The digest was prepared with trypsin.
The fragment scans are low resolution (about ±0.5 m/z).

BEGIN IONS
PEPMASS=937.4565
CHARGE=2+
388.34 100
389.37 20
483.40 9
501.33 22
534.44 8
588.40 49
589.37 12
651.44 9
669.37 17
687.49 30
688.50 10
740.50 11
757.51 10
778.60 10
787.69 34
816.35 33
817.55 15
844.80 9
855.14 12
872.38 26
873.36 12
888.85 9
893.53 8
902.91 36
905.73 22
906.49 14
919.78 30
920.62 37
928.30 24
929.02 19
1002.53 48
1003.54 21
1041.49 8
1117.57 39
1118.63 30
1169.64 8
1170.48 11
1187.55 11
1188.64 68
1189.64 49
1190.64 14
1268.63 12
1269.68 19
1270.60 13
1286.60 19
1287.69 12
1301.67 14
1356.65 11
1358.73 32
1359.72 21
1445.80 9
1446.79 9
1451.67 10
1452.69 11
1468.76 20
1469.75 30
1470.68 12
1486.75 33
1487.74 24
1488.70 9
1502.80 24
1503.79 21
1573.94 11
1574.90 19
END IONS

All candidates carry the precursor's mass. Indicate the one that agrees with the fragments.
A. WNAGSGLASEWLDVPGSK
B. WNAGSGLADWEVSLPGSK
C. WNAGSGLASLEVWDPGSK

Candidate B. Compare the matched b and y ions: 13 for A, 21 for B and 13 for C.

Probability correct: 99%
Labelled peaks:
m/z 388.34: y4
m/z 389.37: y4 13C
m/z 483.40: y5-H2O
m/z 501.33: y5
m/z 588.40: y6
m/z 589.37: y6 13C
m/z 651.44: y12++
m/z 669.37: b7-NH3
m/z 687.49: y7
m/z 688.50: y7 13C
m/z 740.50: b8-NH3
m/z 757.51: b8
m/z 787.69: y16++
m/z 816.35: y8
m/z 817.55: y8 13C
m/z 872.38: b9
m/z 873.36: b9 13C
m/z 1002.53: y9
m/z 1003.54: y9 13C
m/z 1041.49: b10-NH3
m/z 1117.57: y10
m/z 1118.63: y10 13C
m/z 1169.64: b11-H2O
m/z 1170.48: b11-NH3
m/z 1187.55: b11
m/z 1188.64: y11
m/z 1189.64: y11 13C
m/z 1268.63: b12-H2O
m/z 1269.68: b12-NH3
m/z 1270.60: b12-NH3 13C
m/z 1286.60: b12
m/z 1287.69: b12 13C
m/z 1301.67: y12
m/z 1356.65: b13-NH3
m/z 1358.73: y13
m/z 1359.72: y13 13C
m/z 1445.80: y14
m/z 1446.79: y14 13C
m/z 1468.76: b14-H2O
m/z 1469.75: b14-NH3
m/z 1470.68: b14-NH3 13C
m/z 1486.75: b14
m/z 1487.74: b14 13C
m/z 1502.80: y15
m/z 1503.79: y15 13C
m/z 1573.94: y16